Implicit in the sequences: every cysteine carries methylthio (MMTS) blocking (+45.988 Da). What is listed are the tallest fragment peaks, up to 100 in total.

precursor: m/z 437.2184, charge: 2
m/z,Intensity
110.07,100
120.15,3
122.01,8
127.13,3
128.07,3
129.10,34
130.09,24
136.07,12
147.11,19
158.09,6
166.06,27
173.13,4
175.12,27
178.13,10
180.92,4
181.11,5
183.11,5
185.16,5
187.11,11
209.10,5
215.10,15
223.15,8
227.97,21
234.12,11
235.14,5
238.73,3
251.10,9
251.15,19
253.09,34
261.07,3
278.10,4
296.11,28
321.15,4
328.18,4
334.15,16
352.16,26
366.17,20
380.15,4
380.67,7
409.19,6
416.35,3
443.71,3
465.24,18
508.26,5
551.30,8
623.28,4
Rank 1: IHDVLCK
Match probability: 0.99
Other candidates: none found
Modified residues: only the fixed ones
Formula: C37H64N10O10S2
Error: -3.0 ppm
Explained intensity: 64%
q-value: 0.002
Protein match: Leucine-rich PPR motif-containing protein, mitochondrial (LRPPRC, P42704)
Position in protein: 858-864
Species: Homo sapiens
Measured neutral mass: 872.422 Da
Stretches of unproven order: none
Assigned peaks:
110.07,imm. H
129.10,y1-H2O+
130.09,y1-NH3+
147.11,y1+
187.11,int(DV-CO)
215.10,int(DV)
223.15,a2+
251.15,b2+
253.09,int(HD)
278.10,y2-H2O+
296.11,y2+
328.18,int(DVL)
352.16,int(HDV)
366.17,b3+
380.67,y6++
409.19,y3+
465.24,b4+
508.26,y4+
623.28,y5+

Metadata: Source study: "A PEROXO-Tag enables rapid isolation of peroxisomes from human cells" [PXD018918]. In terms of species, the sample is from Homo sapiens. Sample details: strain: HEK293T; material: whole-cell lysate; extract: none (whole-cell digest); pool: Control-PEROXO and HA-PEROXO cells combined, high pH fractionated. Digestion of the proteins employed trypsin. MS/MS acquired on Q Exactive HF-X.